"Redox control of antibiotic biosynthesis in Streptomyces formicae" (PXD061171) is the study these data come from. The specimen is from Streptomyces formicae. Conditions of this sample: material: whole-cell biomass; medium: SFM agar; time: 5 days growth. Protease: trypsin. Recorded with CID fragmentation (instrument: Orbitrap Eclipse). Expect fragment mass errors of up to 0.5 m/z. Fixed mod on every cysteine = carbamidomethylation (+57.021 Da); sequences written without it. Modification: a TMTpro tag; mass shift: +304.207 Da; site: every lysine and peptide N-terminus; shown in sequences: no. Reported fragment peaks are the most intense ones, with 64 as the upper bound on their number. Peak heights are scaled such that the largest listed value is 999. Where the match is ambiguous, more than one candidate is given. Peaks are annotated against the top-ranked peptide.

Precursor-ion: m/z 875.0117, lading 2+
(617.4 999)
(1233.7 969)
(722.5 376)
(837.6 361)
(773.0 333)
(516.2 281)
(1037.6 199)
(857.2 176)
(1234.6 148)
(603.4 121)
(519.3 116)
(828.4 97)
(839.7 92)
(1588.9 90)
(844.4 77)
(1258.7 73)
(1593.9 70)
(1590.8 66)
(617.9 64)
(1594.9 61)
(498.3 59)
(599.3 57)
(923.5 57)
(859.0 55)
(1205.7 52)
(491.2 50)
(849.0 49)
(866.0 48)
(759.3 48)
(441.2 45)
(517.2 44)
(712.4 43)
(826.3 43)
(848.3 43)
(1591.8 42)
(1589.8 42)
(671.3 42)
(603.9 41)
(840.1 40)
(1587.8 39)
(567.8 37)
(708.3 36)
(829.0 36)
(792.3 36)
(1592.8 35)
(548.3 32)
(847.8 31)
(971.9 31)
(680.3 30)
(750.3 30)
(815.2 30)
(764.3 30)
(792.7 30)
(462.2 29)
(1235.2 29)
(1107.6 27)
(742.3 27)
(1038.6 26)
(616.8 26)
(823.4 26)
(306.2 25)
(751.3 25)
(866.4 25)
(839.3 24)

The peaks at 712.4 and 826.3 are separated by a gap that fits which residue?
Difference 113.9, in line with asparagine (N) (residue mass 114.0).

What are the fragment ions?
306.2 = y(3) +TEG, 516.2 = y(5) +PL, 712.4 = y(7) +PV, 826.3 = y(8) +N, 1258.7 = y(9) +K, 491.2 = b(1) +W, 923.5 = b(2) +K, 1037.6 = b(3) +N, 1233.7 = b(5) +PV, 617.4 = b(5)(2+), 722.5 = b(7)(2+) +PL, 773.0 = b(8)(2+) +T, 837.6 = b(9)(2+) +E, 498.3 = y(5)-H2O, 828.4 = b(9)-H2O(2+), 1205.7 = a(5), 866.0 = p-H2O(2+), 517.2 = y(5) 13C, 1038.6 = b(3) 13C, 1234.6 = b(5) 13C

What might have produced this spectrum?
WKNPVPLTEG
Confidence: 99%